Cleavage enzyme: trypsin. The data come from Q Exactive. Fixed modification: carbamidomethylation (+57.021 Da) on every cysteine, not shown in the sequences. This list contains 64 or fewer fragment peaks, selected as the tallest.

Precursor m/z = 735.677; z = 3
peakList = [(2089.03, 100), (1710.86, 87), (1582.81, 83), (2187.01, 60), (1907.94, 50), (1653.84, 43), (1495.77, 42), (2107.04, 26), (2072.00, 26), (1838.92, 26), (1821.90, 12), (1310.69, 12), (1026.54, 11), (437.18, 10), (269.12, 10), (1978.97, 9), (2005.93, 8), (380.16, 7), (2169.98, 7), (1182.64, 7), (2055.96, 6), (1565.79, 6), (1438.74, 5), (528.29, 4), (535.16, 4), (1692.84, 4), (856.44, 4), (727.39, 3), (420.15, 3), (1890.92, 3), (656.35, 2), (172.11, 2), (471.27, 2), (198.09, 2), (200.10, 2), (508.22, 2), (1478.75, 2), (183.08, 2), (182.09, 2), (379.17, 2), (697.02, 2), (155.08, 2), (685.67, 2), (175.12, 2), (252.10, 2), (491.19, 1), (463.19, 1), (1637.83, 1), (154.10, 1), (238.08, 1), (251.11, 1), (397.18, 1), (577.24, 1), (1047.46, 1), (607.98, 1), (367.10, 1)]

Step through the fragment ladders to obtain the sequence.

A precursor at m/z 735.677 with charge 3+ means a neutral mass of 2204.009 Da.

The y-ion series, read from the C-terminus, with a start of 19.018 (water plus a proton):
y1 175.12: +156.10 = R
y? 471.27: +296.15 = an open gap
y? 528.29: +57.02 = G
y? 656.35: +128.06 = Q
y? 727.39: +71.04 = A
y? 1026.54: +299.15 = a mass that would fit L/I + W
y? 1182.64: +156.10 = R
y? 1310.69: +128.05 = Q
y? 1438.74: +128.05 = Q
y? 1495.77: +57.03 = G
y? 1582.81: +87.04 = S
y? 1653.84: +71.03 = A
y? 1710.86: +57.02 = G
y? 1838.92: +128.06 = Q
y? 2005.93: +167.01 = S(+79.97)
End of the y ladder to MH+: 199.09 = a mass that would fit A + Q

b ladder as read from the N-terminus, with a proton (1.007) as the base:
b2 200.10: +199.09 = a mass that would fit A + Q
b3 367.10: +167.00 = S(+79.97)

From these steps alone: [199.09 Da]S[Phospho]QGASGQQR[299.15 Da]AQG[296.15 Da]R.

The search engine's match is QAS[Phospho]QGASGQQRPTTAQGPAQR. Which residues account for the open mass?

The gap of 199.09 is QA, calculated 199.096.
The gap of 299.15 is PTT, calculated 299.148.
The gap of 296.15 is PAQ, calculated 296.148.
Whole peptide: calculated 2204.008 Da, measured 2204.009.

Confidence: 0.99
Annotation: internal GP 155.08; a(2) 172.11; y(1) 175.12; b(2)-H2O 182.09; b(2)-NH3 183.08; b(2) 200.10; b(3)-H3PO4 269.12; b(3) 367.10; b(4)-H3PO4 397.18; y(4) 471.27; y(5) 528.29; b(5)-NH3 535.16; y(6) 656.35; y(7) 727.39; y(10) 1026.54; y(11) 1182.64; y(12) 1310.69; y(13) 1438.74; y(14)-NH3 1478.75; y(14) 1495.77; y(15)-NH3 1565.79; y(15) 1582.81; y(16) 1653.84; y(17)-H2O 1692.84; y(17) 1710.86; y(18)-NH3 1821.90; y(18) 1838.92; y(19)-H3PO4 1907.94; y(20)-H3PO4 1978.97; y(19) 2005.93